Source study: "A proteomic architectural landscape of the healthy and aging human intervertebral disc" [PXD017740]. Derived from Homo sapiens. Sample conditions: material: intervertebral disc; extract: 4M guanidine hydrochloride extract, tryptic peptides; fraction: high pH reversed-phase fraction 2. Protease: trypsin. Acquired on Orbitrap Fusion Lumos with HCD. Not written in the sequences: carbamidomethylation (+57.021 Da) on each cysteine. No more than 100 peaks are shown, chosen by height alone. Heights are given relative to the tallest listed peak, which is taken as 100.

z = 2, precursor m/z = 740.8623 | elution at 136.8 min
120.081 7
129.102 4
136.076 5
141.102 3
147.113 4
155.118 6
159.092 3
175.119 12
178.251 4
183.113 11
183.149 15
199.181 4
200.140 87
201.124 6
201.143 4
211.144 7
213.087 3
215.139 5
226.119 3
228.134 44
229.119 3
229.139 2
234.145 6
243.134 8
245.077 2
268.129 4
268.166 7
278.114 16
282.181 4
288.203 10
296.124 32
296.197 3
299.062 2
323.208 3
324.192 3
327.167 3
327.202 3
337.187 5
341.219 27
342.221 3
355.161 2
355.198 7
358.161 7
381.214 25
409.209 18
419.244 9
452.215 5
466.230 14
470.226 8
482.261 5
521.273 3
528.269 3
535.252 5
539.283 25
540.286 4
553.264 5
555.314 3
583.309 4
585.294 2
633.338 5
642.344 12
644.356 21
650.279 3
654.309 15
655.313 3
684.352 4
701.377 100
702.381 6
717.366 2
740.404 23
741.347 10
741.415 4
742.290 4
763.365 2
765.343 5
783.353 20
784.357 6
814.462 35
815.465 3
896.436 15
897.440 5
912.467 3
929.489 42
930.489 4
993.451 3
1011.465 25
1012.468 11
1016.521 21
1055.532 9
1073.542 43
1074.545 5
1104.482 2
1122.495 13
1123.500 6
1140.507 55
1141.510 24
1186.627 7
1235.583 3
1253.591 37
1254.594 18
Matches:
- NLIEDIEDGTFSK, 99%
Molecular formula: C64H101N15O25; Error: +0.5 ppm; Stretches of unproven order: N1-L2
Fragment assignments: 147.113 (y(1)), 234.145 (y(2)), 381.214 (y(3)), 482.261 (y(4)), 539.283 (y(5)), 654.309 (y(6)), 783.353 (y(7)), 896.436 (y(8)), 1011.465 (y(9)), 1140.507 (y(10)), 1253.591 (y(11)), 228.134 (b(2)), 341.219 (b(3)), 585.294 (b(5)), 129.102 (y(1)-H2O), 521.273 (y(5)-H2O), 765.343 (y(7)-H2O), 993.451 (y(9)-H2O), 1122.495 (y(10)-H2O), 1235.583 (y(11)-H2O), 323.208 (b(3)-H2O), 324.192 (b(3)-NH3), 200.140 (a(2)), 201.124 (internal-DI-CO), 215.139 (internal-IE-CO), 229.119 (internal-DI), 243.134 (internal-IE), 245.077 (internal-ED), 358.161 (internal-IED), 120.081 (immonium F), 201.143 (a(2) isotope), 229.139 (b(2) isotope), 342.221 (b(3) isotope), 540.286 (y(5) isotope), 655.313 (y(6) isotope), 784.357 (y(7) isotope), 897.440 (y(8) isotope), 1012.468 (y(9) isotope), 1123.500 (y(10)-H2O isotope), 1141.510 (y(10) isotope), 1254.594 (y(11) isotope)